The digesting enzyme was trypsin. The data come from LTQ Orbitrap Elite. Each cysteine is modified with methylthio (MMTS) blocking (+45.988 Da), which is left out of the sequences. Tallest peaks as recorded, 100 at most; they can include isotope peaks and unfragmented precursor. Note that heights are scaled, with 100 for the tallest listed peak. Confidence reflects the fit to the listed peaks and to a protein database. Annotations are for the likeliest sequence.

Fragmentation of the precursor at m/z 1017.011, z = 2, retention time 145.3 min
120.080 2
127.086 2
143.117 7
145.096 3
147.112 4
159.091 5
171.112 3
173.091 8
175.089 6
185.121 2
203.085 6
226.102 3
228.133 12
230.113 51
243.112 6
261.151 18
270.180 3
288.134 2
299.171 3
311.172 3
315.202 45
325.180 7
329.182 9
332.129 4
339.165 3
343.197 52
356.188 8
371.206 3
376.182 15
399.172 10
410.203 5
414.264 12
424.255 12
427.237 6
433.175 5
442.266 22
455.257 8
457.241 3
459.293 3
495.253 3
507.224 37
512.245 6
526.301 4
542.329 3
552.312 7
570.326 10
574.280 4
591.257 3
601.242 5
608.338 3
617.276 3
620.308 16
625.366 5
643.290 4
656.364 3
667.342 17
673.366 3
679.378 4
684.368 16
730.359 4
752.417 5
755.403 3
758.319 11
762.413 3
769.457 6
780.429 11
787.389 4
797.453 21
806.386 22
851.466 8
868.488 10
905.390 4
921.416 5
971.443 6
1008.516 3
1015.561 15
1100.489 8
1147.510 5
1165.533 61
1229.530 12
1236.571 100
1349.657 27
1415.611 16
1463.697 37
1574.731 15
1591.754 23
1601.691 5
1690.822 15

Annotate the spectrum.
y10	1236.571
y9	1165.533
b4	343.197
b3	230.113
a4	315.202
y12	1463.697
y4	507.224
y11	1349.657
y13	1591.754
b5	442.266
y6	806.386
b8	797.453
b7-NH3	667.342
b7	684.368
y5	620.308
y3	376.182
y13-NH3	1574.731
y14	1690.822
internal-VQ	228.133
b5-H2O	424.255
b8-NH3	780.429
internal-PDWIMD	758.319
b6	570.326
b9	868.488
b9-NH3	851.466
b2	173.091
b6-H2O	552.312
internal-GI-CO	143.117
a8	769.457
y7	921.416
immonium W	159.091
internal-PDWIM	643.290
y1	147.112
a6	542.329
a2	145.096
internal-GIV	270.180
internal-NIA	299.171
internal-GI	171.112
immonium F	120.080

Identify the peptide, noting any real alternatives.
{"TAGIVQNIAFPDWIMDNK": "almost certain, 98%"}

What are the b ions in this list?
b2, b3, b4, b5, b6, b7, b8 and b9.

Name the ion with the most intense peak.
Identity of m/z 1236.571: y10 - the last 10 residues (AFPDWIMDNK), charge 1+.

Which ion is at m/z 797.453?
The peak at m/z 797.453 is b8: the first 8 residues (TAGIVQNI), charge 1+.